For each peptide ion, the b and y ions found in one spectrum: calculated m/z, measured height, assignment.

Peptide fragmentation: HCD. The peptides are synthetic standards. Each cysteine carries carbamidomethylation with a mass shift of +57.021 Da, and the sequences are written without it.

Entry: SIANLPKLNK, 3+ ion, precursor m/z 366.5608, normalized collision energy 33
147.113 <12> = y1
201.123 <11> = b2
261.156 <21> = y2
300.197 <8> = y5^2
356.739 <4> = y6^2
374.240 <28> = y3
413.761 <3> = y7^2
449.279 <9> = y8^2
502.335 <14> = y4
599.388 <100> = y5
712.472 <17> = y6
826.515 <4> = y7
897.552 <2> = y8

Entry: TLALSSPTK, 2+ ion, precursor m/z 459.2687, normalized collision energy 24
215.139 <33> = b2
286.176 <11> = b3
345.213 <5> = y3
408.745 <1> = y8^2
432.245 <4> = y4
519.277 <16> = y5
632.361 <20> = y6
703.398 <100> = y7
816.483 <2> = y8

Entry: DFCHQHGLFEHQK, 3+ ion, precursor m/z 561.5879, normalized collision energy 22
147.113 <11> = y1
263.103 <11> = b2
275.171 <13> = y2
412.230 <10> = y3
413.158 <49> = b6^2
429.727 <33> = y7^2
441.669 <41> = b7^2
498.211 <43> = b8^2
571.745 <7> = b9^2
630.815 <86> = y10^2
636.267 <11> = b10^2
688.341 <31> = y5
704.796 <45> = b11^2
710.831 <100> = y11^2
768.826 <65> = b12^2
801.425 <16> = y6
858.447 <47> = y7

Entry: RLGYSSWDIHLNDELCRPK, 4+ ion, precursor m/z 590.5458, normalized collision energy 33
147.113 <8> = y1
244.166 <13> = y2
270.192 <2> = b2
280.652 <5> = y4^2
289.158 <3> = b5^2
327.214 <19> = b3
337.194 <12> = y5^2
400.267 <12> = y3
401.716 <8> = y6^2
427.884 <18> = y10^3
459.229 <4> = y7^2
465.578 <19> = y11^3
483.227 <3> = b8^2
490.277 <39> = b4
516.251 <10> = y8^2
560.297 <100> = y4
565.947 <6> = y13^3
572.793 <31> = y9^2
577.309 <32> = b5
608.299 <21> = b10^2
641.322 <63> = y10^2
664.341 <63> = b6
664.841 <12> = b11^2
673.381 <37> = y5
697.864 <24> = y11^2
706.006 <5> = b17^3
721.862 <13> = b12^2
738.357 <5> = b18^3
755.378 <57> = y12^2
779.376 <54> = b13^2
802.424 <13> = y6
843.897 <32> = b14^2
848.417 <32> = y13^2
850.421 <7> = b7
891.933 <14> = y14^2
900.439 <3> = b15^2
917.451 <9> = y7
935.449 <4> = y15^2
965.448 <64> = b8
1031.494 <25> = y8
1078.532 <18> = b9
1144.578 <18> = y9
1281.637 <4> = y10

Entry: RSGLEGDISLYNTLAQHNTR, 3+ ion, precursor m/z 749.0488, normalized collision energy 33
175.119 <16> = y1
264.138 <8> = y4^2
276.167 <8> = y2
358.172 <7> = b7^2
363.686 <10> = y6^2
390.210 <15> = y3
414.246 <6> = b4
414.714 <2> = b8^2
420.228 <7> = y7^2
458.230 <19> = b9^2
470.752 <9> = y8^2
527.268 <40> = y4
527.773 <12> = y9^2
543.289 <14> = b5
596.304 <3> = b11^2
600.310 <7> = b6
609.305 <13> = y10^2
655.327 <44> = y5
703.849 <13> = b13^2
715.337 <77> = b7
726.364 <100> = y6
828.421 <29> = b8
839.448 <55> = y7
915.453 <60> = b9
916.450 <23> = y16^2
940.496 <35> = y8
1028.537 <73> = b10
1054.539 <59> = y9
1191.600 <21> = b11
1217.602 <28> = y10
1305.643 <10> = b12
1330.686 <2> = y11
1406.691 <2> = b13
1417.718 <2> = y12

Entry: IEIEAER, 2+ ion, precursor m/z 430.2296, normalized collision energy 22
175.119 <5> = y1
243.134 <54> = b2
304.162 <1> = y2
309.166 <7> = y5^2
356.218 <4> = b3
375.199 <9> = y3
504.241 <24> = y4
617.325 <100> = y5
746.368 <34> = y6